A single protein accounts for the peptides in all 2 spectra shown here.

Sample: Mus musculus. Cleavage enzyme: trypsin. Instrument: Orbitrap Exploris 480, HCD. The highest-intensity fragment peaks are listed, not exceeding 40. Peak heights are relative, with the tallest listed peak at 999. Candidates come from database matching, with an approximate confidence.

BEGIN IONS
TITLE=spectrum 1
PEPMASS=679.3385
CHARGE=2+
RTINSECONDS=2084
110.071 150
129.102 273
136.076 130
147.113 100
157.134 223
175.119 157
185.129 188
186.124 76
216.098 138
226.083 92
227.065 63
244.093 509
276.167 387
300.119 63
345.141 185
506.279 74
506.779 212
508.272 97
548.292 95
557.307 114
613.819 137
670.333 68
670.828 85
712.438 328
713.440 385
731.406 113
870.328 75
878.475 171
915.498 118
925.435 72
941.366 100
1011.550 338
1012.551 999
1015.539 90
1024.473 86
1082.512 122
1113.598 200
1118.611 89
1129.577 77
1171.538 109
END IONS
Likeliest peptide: MPNHFLQVDTR
Estimated probability: 99%
Assigned peaks: H immonium (110.071); y1 (175.119); y2 (276.167); y8^2+ (508.272); y10^2+ (613.819); prec-H2O^2+ (670.333); prec-NH3^2+ (670.828); y6 (731.406); y7 (878.475); y8 (1015.539); b9 (1082.512); y9 (1129.577)

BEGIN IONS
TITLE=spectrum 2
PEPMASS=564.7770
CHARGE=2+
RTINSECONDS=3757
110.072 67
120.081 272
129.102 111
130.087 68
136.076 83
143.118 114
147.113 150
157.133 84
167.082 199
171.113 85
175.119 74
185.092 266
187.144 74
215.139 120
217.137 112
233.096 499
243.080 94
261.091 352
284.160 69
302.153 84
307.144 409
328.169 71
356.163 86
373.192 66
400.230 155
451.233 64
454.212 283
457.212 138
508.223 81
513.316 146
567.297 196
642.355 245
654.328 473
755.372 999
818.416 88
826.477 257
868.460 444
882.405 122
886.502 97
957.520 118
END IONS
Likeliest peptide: EMITSLFC(+57.02)K
Estimated probability: 99%
Assigned peaks: F immonium (120.081); y1-H2O (129.102); y1-NH3 (130.087); y1 (147.113); internal IT-CO (187.144); internal IT (215.139); a2 (233.096); b2-H2O (243.080); b2 (261.091); y2 (307.144); b3-H2O (356.163); y3 (454.212); b4-H2O (457.212); internal SLFC(+57.02) (508.223); y4 (567.297); y5 (654.328); y6 (755.372); y7 (868.460)
Another precursor seems to contribute: GLMALELPQR, charge 2, m/z 564.32; its peaks: b2 (171.113); y1 (175.119); b3 (302.153); b4 (373.192); y3 (400.230); y4 (513.316); y5 (642.355); y7 (826.477); y8 (957.520)

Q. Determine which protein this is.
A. Ryanodine receptor 1 (Ryr1, E9PZQ0).